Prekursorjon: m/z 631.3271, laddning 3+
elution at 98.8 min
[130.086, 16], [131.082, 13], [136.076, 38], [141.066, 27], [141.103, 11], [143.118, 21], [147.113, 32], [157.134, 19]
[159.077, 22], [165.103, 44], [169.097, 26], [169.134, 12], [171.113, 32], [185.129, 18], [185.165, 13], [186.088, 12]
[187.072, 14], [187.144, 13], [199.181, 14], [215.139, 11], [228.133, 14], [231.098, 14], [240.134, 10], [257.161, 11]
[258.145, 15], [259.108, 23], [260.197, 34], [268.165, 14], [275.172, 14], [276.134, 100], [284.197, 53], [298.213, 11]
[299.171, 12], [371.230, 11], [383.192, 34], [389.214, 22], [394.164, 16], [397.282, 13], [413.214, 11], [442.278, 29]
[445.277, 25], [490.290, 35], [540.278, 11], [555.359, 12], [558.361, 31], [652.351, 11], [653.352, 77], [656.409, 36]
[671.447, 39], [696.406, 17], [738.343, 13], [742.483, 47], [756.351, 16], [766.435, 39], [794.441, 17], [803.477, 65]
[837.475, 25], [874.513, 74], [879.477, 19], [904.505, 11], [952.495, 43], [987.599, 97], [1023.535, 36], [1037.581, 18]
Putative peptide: GTNPAVDTLADALYTEIK, possible; GTNPAVDTLADALYTELK, possible
Explained peaks for the first candidate:
147.113  y1
260.197  y2
490.290  y4
653.352  y5
766.435  y6
837.475  y7
952.495  y8
1023.535  y9
159.077  b2
540.278  b6
756.351  b8
130.086  y1-17
371.230  y3-18
141.066  b2-18
738.343  b8-18
131.082  a2
268.165  internal-PAV
383.192  internal-PAVD
394.164  internal-YTE
136.076  imm Y
Another precursor seems to contribute: IGLIGGGQIGGNLALLAVQK (3+), giving b2 171.113, y2 275.172, b3 284.197, b4 397.282, y4 445.277, y5 558.361, y6 671.447, b8 696.406, y7 742.483, b12 1037.581

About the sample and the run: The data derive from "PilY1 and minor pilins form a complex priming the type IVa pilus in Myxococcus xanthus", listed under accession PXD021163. Taxon: Myxococcus xanthus DK 1622. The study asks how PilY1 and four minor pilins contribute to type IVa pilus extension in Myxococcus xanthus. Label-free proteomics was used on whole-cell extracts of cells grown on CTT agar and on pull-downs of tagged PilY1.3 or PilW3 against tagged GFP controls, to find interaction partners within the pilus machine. Experimental condition: strain: DK1622 derivative. The protease used was trypsin. Run on Q Exactive.